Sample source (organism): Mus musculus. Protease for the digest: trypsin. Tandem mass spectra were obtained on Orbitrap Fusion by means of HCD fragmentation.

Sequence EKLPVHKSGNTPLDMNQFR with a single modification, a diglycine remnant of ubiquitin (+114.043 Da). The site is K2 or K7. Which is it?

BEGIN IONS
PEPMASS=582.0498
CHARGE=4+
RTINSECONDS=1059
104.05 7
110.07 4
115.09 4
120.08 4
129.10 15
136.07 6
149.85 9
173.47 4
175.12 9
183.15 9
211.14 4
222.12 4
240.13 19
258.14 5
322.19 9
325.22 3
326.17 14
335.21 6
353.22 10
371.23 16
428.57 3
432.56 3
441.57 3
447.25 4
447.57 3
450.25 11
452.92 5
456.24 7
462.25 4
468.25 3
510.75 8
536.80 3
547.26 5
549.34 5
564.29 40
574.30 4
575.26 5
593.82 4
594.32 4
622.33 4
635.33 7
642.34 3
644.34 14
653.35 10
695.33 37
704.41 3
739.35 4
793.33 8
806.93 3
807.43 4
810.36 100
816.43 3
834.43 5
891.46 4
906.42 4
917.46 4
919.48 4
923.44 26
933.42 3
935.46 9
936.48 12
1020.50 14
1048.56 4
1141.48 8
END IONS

Agreement with b2 at 258.14, b3 at 371.23 and b6 at 704.41 is found for K7 but not for K2. The modification lies on K7, hence EKLPVHK[+114.0429]SGNTPLDMNQFR.

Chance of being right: 99%
Ion assignments: 104.05 = immonium M | 110.07 = immonium H | 120.08 = immonium F | 175.12 = y1 | 183.15 = int(LP-CO) | 211.14 = int(LP) | 240.13 = b2-H2O | 258.14 = b2 | 322.19 = y2 | 326.17 = int(PLD) | 353.22 = b3-H2O | 371.23 = b3 | 450.25 = y3 | 510.75 = y8++ | 536.80 = b9-H2O++ | 547.26 = y4-NH3 | 549.34 = b5-H2O | 564.29 = y4 | 593.82 = b10-H2O++ | 594.32 = b10-H2O++ M+1 | 644.34 = b11-H2O++ | 653.35 = b11++ | 695.33 = y5 | 704.41 = b6 | 793.33 = y6-NH3 | 806.93 = b14-H2O++ | 807.43 = b14-H2O++ M+1 | 810.36 = y6 | 906.42 = y7-NH3 | 923.44 = y7 | 1020.50 = y8